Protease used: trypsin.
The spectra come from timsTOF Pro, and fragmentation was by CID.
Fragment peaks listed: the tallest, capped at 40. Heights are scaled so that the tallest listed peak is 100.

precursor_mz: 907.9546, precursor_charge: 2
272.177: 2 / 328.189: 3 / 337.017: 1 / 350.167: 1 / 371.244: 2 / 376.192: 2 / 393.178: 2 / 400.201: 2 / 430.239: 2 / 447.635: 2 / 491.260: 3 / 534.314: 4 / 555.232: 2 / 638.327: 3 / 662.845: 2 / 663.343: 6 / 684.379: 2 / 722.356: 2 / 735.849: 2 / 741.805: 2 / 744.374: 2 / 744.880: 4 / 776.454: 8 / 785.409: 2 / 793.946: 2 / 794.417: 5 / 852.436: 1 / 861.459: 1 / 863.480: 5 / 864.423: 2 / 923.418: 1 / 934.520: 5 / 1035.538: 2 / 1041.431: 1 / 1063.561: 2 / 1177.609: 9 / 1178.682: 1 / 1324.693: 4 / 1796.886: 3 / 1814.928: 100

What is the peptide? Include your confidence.
IDVYFNEASGGKYVPR
Reliability: secure

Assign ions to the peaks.
y2+ = 272.177, b3+ = 328.189, y3+ = 371.244, b4+ = 491.260, y4+ = 534.314, b5+ = 638.327, y12++ = 662.845, y13-NH3++ = 735.849, y13++ = 744.374, y7+ = 776.454, y14-NH3++ = 785.409, y8+ = 863.480, y9+ = 934.520, y10+ = 1063.561, y11+ = 1177.609, y12+ = 1324.693, precursor+ = 1814.928

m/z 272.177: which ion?
Peak m/z 272.177 -> y2+: the last 2 residues (PR), charge 1+.